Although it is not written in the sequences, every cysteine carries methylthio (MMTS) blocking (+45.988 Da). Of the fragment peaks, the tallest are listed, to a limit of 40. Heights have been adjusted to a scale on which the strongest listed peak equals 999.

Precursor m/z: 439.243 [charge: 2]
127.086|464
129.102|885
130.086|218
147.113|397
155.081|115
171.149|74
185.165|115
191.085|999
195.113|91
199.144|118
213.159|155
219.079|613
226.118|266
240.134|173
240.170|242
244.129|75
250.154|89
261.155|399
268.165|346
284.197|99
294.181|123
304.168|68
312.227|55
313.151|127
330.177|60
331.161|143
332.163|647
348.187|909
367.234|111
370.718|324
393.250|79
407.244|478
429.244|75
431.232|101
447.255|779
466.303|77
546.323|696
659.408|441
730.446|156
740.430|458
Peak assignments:
147.113: y1 +K
261.155: y2 +N
348.187: y3 +S
447.255: y4 +V
546.323: y5 +V
659.408: y6 +L
730.446: y7 +A
219.079: b2 +M(+15.99)A
332.163: b3 +L
431.232: b4 +V
129.102: y1-H2O
130.086: y1-NH3
244.129: y2-NH3
330.177: y3-H2O
331.161: y3-NH3
429.244: y4-H2O
155.081: b2-CH4SO
268.165: b3-CH4SO
367.234: b4-CH4SO
466.303: b5-CH4SO
191.085: a2
304.168: a3
407.244: precursor-CH4SO²⁺
171.149: int. VV-CO
185.165: int. LV-CO
199.144: int. VV
213.159: int. LV
284.197: int. ALV
312.227: int. LVV
Match: M(+15.99)ALVVSNK
Est. probability: 0.99
Chemical formula: C37H68N10O12S
Theoretical neutral mass: 876.4739 Da
Cleavages seen: 7 of 7
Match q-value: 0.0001
Protein: SEC7 domain-containing protein (AXG93_2446s1170, A0A176W8N8)
Residues: 330-337
Neutral mass: 876.471 Da

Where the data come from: This one is from Marchantia polymorpha. The digest was prepared with trypsin. Spectra were recorded on Orbitrap Exploris 480 using HCD fragmentation.